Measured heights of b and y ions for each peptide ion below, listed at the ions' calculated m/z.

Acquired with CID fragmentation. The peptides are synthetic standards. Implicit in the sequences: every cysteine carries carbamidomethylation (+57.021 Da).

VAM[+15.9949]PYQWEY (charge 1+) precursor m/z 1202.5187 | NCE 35
	mz 578.264; relInt 4; ion b5
	mz 625.262; relInt 7; ion y4
	mz 706.323; relInt 24; ion b6
	mz 885.378; relInt 100; ion y6
	mz 892.402; relInt 48; ion b7
	mz 1021.445; relInt 70; ion b8
	mz 1032.413; relInt 28; ion y7
	mz 1103.450; relInt 1; ion y8

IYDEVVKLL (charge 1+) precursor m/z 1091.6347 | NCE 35
	mz 373.281; relInt 4; ion y3
	mz 392.182; relInt 2; ion b3
	mz 472.349; relInt 3; ion y4
	mz 521.224; relInt 2; ion b4
	mz 571.418; relInt 1; ion y5
	mz 620.293; relInt 12; ion b5
	mz 700.460; relInt 3; ion y6
	mz 719.361; relInt 19; ion b6
	mz 815.487; relInt 2; ion y7
	mz 847.456; relInt 10; ion b7
	mz 960.540; relInt 100; ion b8
	mz 978.551; relInt 1; ion y8

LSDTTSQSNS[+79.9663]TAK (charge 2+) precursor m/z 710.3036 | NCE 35
	mz 201.123; relInt 1; ion b2
	mz 218.150; relInt 5; ion y2
	mz 316.150; relInt 9; ion b3
	mz 319.198; relInt 7; ion y3
	mz 344.139; relInt 1; ion y6^2+
	mz 417.198; relInt 23; ion b4
	mz 486.196; relInt 15; ion y4
	mz 502.208; relInt 18; ion y9^2+
	mz 518.246; relInt 21; ion b5
	mz 552.732; relInt 18; ion y10^2+
	mz 600.239; relInt 18; ion y5
	mz 605.278; relInt 17; ion b6
	mz 610.246; relInt 27; ion y11^2+
	mz 653.762; relInt 19; ion y12^2+
	mz 687.271; relInt 100; ion y6
	mz 733.336; relInt 24; ion b7
	mz 815.329; relInt 8; ion y7
	mz 820.368; relInt 6; ion b8
	mz 902.362; relInt 91; ion y8
	mz 934.411; relInt 9; ion b9
	mz 1003.409; relInt 45; ion y9
	mz 1104.457; relInt 27; ion y10
	mz 1202.457; relInt 3; ion b11
	mz 1219.484; relInt 14; ion y11
	mz 1273.494; relInt 5; ion b12
	mz 1306.516; relInt 3; ion y12

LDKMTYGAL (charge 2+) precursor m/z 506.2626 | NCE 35
	mz 203.139; relInt 11; ion y2
	mz 229.118; relInt 24; ion b2
	mz 244.631; relInt 3; ion b4^2+
	mz 260.160; relInt 15; ion y3
	mz 357.213; relInt 13; ion b3
	mz 376.686; relInt 3; ion b6^2+
	mz 392.207; relInt 2; ion y7^2+
	mz 405.197; relInt 5; ion b7^2+
	mz 423.224; relInt 49; ion y4
	mz 440.715; relInt 60; ion b8^2+
	mz 449.721; relInt 10; ion y8^2+
	mz 488.254; relInt 42; ion b4
	mz 524.271; relInt 17; ion y5
	mz 589.301; relInt 40; ion b5
	mz 655.312; relInt 18; ion y6
	mz 752.365; relInt 42; ion b6
	mz 783.407; relInt 60; ion y7
	mz 809.386; relInt 19; ion b7
	mz 880.423; relInt 100; ion b8
	mz 898.434; relInt 18; ion y8

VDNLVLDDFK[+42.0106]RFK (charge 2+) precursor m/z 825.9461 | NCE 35
	mz 294.181; relInt 3; ion y2
	mz 329.146; relInt 12; ion b3
	mz 441.745; relInt 2; ion y6^2+
	mz 442.230; relInt 24; ion b4
	mz 450.282; relInt 11; ion y3
	mz 499.259; relInt 1; ion y7^2+
	mz 541.298; relInt 14; ion b5
	mz 555.801; relInt 6; ion y8^2+
	mz 605.335; relInt 13; ion y9^2+
	mz 620.388; relInt 9; ion y4
	mz 654.382; relInt 8; ion b6
	mz 661.877; relInt 9; ion y10^2+
	mz 679.359; relInt 5; ion b11^2+
	mz 718.898; relInt 94; ion y11^2+
	mz 752.893; relInt 2; ion b12^2+
	mz 767.456; relInt 59; ion y5
	mz 769.409; relInt 18; ion b7
	mz 776.412; relInt 13; ion y12^2+
	mz 882.483; relInt 80; ion y6
	mz 884.436; relInt 9; ion b8
	mz 997.510; relInt 55; ion y7
	mz 1031.504; relInt 2; ion b9
	mz 1110.594; relInt 100; ion y8
	mz 1201.610; relInt 3; ion b10
	mz 1209.663; relInt 38; ion y9
	mz 1322.747; relInt 3; ion y10
	mz 1357.711; relInt 9; ion b11
	mz 1504.779; relInt 7; ion b12

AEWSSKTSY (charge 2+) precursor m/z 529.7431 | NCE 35
	mz 182.081; relInt 16; ion y1
	mz 201.087; relInt 30; ion b2
	mz 269.113; relInt 10; ion y2
	mz 370.161; relInt 5; ion y3
	mz 387.166; relInt 19; ion b3
	mz 429.703; relInt 95; ion y7^2+
	mz 439.206; relInt 5; ion b8^2+
	mz 474.198; relInt 16; ion b4
	mz 494.225; relInt 4; ion y8^2+
	mz 498.256; relInt 17; ion y4
	mz 561.230; relInt 4; ion b5
	mz 585.288; relInt 25; ion y5
	mz 672.320; relInt 49; ion y6
	mz 689.325; relInt 8; ion b6
	mz 790.373; relInt 13; ion b7
	mz 858.399; relInt 100; ion y7
	mz 877.405; relInt 35; ion b8

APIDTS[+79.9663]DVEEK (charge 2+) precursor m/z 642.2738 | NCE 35
	mz 276.155; relInt 19; ion y2
	mz 282.181; relInt 7; ion b3
	mz 310.150; relInt 4; ion y5^2+
	mz 397.208; relInt 26; ion b4
	mz 405.198; relInt 15; ion y3
	mz 444.173; relInt 2; ion y7^2+
	mz 498.256; relInt 9; ion b5
	mz 501.687; relInt 3; ion y8^2+
	mz 504.266; relInt 19; ion y4
	mz 558.229; relInt 35; ion y9^2+
	mz 606.755; relInt 100; ion y10^2+
	mz 619.293; relInt 22; ion y5
	mz 780.281; relInt 10; ion b7
	mz 786.292; relInt 11; ion y6
	mz 879.350; relInt 3; ion b8
	mz 887.339; relInt 14; ion y7
	mz 1002.366; relInt 41; ion y8
	mz 1008.392; relInt 15; ion b9
	mz 1115.450; relInt 22; ion y9
	mz 1137.435; relInt 9; ion b10
	mz 1212.503; relInt 1; ion y10